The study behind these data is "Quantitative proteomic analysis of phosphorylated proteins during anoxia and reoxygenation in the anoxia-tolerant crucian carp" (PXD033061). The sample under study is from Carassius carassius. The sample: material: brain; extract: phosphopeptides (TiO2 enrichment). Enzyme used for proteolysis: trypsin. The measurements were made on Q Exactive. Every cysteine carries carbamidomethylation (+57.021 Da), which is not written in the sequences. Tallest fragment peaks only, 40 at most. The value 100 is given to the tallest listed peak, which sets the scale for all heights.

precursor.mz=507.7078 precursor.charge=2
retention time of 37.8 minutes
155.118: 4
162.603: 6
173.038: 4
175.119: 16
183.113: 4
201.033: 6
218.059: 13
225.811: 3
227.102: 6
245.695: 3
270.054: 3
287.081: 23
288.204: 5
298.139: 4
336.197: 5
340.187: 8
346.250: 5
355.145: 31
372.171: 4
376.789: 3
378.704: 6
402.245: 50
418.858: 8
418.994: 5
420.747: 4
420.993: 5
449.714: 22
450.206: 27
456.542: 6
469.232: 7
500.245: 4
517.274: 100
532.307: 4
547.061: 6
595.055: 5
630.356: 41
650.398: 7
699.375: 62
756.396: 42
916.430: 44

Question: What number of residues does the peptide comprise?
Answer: Residues: 8.

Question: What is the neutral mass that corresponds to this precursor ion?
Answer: 1013.401 Da; that is (m/z − 1.00728) times 2.

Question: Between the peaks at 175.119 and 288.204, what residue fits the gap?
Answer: The peaks are 113.085 apart, matching leucine or isoleucine (L/I) with residue mass 113.084.

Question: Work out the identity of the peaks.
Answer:
- y(1) +R, 175.12
- y(2) +I, 288.20
- y(3) +N, 402.25
- y(4) +D, 517.27
- y(5) +L, 630.36
- b(2) +CG, 218.06
- y(4)-NH3, 500.25
- y(6)-H3PO4, 699.38
- y(7)-H3PO4, 756.40
- y(7)-H3PO4(2+), 378.70
- b(3)-H3PO4, 287.08

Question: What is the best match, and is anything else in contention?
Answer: CGS(ph)LDNIR [confident]

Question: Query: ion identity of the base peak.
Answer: The ion at m/z 517.274 is y(4), corresponding to the last 4 residues (DNIR), charge 1+.

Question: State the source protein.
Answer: Microtubule-associated protein (LOC113053035, A0A6P6KM76, Carassius auratus), residues 1595 to 1602; the same sequence is also encoded elsewhere (other genes: 1).

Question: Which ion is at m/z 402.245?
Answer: Ion y(3) is the peak at m/z 402.245: the last 3 residues (NIR), charge 1+.